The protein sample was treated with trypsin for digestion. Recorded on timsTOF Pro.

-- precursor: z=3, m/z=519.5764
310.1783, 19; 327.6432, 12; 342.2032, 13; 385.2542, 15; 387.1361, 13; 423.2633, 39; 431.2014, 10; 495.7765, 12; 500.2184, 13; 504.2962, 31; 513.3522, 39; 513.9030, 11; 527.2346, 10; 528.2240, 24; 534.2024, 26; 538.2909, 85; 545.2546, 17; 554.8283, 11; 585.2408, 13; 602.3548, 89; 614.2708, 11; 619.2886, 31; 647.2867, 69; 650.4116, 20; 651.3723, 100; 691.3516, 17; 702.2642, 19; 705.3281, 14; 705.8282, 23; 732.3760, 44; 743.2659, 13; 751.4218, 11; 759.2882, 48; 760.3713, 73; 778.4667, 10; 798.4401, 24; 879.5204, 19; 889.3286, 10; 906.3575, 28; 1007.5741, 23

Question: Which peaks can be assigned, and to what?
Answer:
| m/z | ion |
|---|---|
| 310.1783 | y2 |
| 423.2633 | y3 |
| 538.2909 | y4 |
| 651.3723 | y5 |
| 798.4401 | y6 |
| 705.3281 | y11++ |
| 528.2240 | b4 |
| 702.2642 | b5 |
| 759.2882 | b6 |
| 906.3575 | b7 |
| 889.3286 | b7-NH3 |
| 513.9030 | precursor-NH3+++ |
| 342.2032 | int. LDI |
| 705.8282 | y11++ 13C |

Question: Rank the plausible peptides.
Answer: FDHQC[Propionamide]GFLDIYK
Conf.: 99%
Competing matches: -

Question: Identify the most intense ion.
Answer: Identity of m/z 651.3723: y5 - the last 5 residues (LDIYK), charge 1+.

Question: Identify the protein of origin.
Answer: Guanylate cyclase soluble subunit alpha-2 (GUCY1A2, P33402), residues 553 to 564.

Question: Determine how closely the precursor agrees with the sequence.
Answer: Since the calculated m/z is 519.5783, the error works out to -3.6 ppm.